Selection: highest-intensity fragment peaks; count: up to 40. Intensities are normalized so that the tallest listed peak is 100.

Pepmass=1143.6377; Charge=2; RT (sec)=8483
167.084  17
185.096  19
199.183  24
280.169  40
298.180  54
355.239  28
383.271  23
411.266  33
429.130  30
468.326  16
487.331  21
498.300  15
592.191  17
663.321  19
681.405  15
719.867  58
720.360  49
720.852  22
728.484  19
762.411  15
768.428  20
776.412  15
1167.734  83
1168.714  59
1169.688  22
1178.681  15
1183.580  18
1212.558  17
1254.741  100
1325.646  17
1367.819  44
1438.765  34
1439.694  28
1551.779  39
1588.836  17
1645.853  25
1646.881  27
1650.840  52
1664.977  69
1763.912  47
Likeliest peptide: TPVIMVGPGTGVAPFIGFIQER
How sure: 0.50
Other candidates: something unlisted - 0.50
Assignments: b3-H2O at 280.169, b3 at 298.180, b4 at 411.266, y15 at 1588.836, y16 at 1645.853

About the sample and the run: Source species: Homo sapiens. Conditions of this sample: strain: HK-2; material: cells; treatment: sodium oxalate. Proteins were cut into peptides with trypsin. Which instrument and fragmentation? Q Exactive and HCD.